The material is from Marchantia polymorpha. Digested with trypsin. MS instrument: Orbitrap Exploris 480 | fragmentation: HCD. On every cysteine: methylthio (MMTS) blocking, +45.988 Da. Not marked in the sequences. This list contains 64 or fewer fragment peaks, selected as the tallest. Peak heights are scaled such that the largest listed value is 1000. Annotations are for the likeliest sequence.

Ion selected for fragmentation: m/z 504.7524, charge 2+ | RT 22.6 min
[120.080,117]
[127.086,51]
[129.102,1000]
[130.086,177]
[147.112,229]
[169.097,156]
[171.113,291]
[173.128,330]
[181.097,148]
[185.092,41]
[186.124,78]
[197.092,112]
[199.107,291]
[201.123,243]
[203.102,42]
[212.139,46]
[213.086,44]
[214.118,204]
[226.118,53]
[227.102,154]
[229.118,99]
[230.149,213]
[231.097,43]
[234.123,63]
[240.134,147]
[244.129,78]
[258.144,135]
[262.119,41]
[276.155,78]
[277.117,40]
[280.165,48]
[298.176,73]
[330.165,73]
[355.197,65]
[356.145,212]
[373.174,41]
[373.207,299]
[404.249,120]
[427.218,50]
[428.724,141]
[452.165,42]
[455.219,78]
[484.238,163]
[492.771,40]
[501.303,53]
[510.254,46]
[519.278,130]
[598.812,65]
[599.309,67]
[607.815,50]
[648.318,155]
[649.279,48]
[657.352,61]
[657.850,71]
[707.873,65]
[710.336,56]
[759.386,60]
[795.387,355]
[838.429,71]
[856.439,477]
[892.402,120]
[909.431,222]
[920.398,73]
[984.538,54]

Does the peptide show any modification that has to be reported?
Nope.

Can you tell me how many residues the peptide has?
Peptide length = 8 residues.

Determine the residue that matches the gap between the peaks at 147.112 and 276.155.
A gap of 129.043 fits glutamate (E), residue mass 129.043.

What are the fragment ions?
| m/z | ion |
|---|---|
| 147.11 | y1 |
| 276.16 | y2 |
| 404.25 | y3 |
| 519.28 | y4 |
| 648.32 | y5 |
| 795.39 | y6 |
| 909.43 | y7 |
| 455.22 | y7++ |
| 214.12 | b2 |
| 129.10 | y1-H2O |
| 130.09 | y1-NH3 |
| 258.14 | y2-H2O |
| 892.40 | y7-NH3 |
| 197.09 | b2-NH3 |
| 186.12 | a2 |
| 373.17 | int(EDK) |
| 120.08 | F immonium |

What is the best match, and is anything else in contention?
1. VNFEDKEK | 99%